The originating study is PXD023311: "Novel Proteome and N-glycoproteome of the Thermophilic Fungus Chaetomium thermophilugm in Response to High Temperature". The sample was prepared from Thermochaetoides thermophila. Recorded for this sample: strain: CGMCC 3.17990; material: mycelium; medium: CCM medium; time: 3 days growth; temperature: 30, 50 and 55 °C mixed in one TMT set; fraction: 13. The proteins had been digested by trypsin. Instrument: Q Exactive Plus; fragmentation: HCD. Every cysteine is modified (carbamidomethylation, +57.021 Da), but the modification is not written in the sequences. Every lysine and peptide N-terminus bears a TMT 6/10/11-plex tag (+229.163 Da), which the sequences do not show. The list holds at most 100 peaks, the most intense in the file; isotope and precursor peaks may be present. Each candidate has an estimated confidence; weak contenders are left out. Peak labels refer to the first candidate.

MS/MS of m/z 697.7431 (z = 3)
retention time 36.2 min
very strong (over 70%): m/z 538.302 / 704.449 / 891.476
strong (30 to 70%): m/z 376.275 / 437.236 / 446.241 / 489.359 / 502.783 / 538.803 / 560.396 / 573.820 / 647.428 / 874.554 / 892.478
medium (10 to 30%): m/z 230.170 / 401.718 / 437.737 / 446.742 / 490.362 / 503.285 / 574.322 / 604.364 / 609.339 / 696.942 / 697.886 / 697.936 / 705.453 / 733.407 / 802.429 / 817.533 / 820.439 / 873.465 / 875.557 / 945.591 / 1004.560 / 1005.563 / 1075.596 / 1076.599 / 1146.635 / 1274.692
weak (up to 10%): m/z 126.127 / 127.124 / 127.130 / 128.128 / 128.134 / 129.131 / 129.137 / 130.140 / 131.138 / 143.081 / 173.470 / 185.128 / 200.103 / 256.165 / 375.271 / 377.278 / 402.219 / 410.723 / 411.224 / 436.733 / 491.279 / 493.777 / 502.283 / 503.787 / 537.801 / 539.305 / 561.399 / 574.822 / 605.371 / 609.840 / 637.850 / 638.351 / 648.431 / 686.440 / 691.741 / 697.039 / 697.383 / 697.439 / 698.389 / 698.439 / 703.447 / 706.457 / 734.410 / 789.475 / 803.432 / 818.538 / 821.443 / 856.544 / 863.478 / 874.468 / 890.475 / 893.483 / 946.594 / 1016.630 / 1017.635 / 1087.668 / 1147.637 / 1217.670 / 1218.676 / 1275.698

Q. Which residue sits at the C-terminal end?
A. Lysine, K.

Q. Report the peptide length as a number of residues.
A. Its length is 17 residues.

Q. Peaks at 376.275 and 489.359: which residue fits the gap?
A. It works out to 113.084, which fits leucine or isoleucine (L/I) (residue mass 113.084).

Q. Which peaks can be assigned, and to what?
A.
mz,ion
376.275,y1
489.359,y2
560.396,y3
647.428,y4
704.449,y5
817.533,y6
874.554,y7
945.591,y8
1016.630,y9
1087.668,y10
491.279,b2
604.364,b3
733.407,b4
820.439,b5
891.476,b6
1004.560,b7
1075.596,b8
1146.635,b9
1217.670,b10
1274.692,b11
686.440,y5-H2O
856.544,y7-H2O
802.429,b5-H2O
873.465,b6-H2O
863.478,a6
691.741,parent-H2O^3+
143.081,internal AA
185.128,internal AL
200.103,internal AAG
256.165,internal ALA
230.170,tag ion
126.127,reporter ion
127.124,reporter ion
127.130,reporter ion
128.128,reporter ion
128.134,reporter ion
129.131,reporter ion
129.137,reporter ion
130.140,reporter ion
131.138,reporter ion
377.278,y1 isotope
490.362,y2 isotope
561.399,y3 isotope
605.371,b3 isotope
648.431,y4 isotope
705.453,y5 isotope
706.457,y5 2nd isotope
734.410,b4 isotope
803.432,b5-H2O isotope
818.538,y6 isotope
821.443,b5 isotope
874.468,b6-H2O isotope
875.557,y7 isotope
892.478,b6 isotope
893.483,b6 2nd isotope
946.594,y8 isotope
1005.563,b7 isotope
1017.635,y9 isotope
1076.599,b8 isotope
1147.637,b9 isotope
1218.676,b10 isotope
1275.698,b11 isotope

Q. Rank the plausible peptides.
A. NFLESALAAAGLGSAIK (secure, 99%)

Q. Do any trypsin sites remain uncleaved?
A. None present.

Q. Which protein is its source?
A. DUF3824 domain-containing protein (CTHT_0009960, G0S0G7, Chaetomium thermophilum), residues 221 to 237.

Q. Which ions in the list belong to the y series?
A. y1, y2, y3, y4, y5, y6, y7, y8, y9 and y10.

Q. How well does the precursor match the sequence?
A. With a calculated m/z of 697.7453, the error comes to -3.2 ppm.